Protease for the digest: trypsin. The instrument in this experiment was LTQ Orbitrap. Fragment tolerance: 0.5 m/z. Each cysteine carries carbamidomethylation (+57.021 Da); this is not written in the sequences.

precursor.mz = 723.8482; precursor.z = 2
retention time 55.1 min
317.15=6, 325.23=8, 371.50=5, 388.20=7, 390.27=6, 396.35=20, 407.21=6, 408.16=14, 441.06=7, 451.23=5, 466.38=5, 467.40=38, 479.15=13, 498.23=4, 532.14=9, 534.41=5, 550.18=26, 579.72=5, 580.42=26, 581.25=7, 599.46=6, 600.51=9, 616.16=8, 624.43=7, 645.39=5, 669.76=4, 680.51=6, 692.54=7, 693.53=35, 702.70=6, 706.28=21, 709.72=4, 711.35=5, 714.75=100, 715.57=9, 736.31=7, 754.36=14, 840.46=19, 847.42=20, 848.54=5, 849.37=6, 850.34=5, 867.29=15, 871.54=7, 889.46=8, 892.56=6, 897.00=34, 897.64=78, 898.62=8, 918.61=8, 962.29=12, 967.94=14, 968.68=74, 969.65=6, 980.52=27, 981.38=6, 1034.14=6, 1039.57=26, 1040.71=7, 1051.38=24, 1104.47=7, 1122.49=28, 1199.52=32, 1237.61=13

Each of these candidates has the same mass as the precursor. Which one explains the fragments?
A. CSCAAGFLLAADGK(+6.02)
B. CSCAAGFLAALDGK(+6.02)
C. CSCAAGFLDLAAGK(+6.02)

CSCAAGFLLAADGK(+6.02), option A. b and y ions matched to peaks: 20 for A, 16 for B and 14 for C.

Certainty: very high
Ions assigned: y3 +DGK(+6.02) at 325.23, y4 +A at 396.35, y5 +A at 467.40, y6 +L at 580.42, y7 +L at 693.53, y8 +F at 840.46, y9 +G at 897.64, y10 +A at 968.68, y11 +A at 1039.57, y12 +C at 1199.52, y12(2+) at 600.51, b3 +CSC at 408.16, b4 +A at 479.15, b5 +A at 550.18, b7 +GF at 754.36, b8 +L at 867.29, b9 +L at 980.52, b10 +A at 1051.38, b11 +A at 1122.49, b12 +D at 1237.61, b3-H2O at 390.27, b5-H2O at 532.14, b7-H2O at 736.31, b8-H2O at 849.37, b9-H2O at 962.29, b11-H2O at 1104.47, a4 at 451.23, p-H2O(2+) at 714.75, y6 13C at 581.25, y9 13C at 898.62, y10 13C at 969.65, b9 13C at 981.38, y11 13C at 1040.71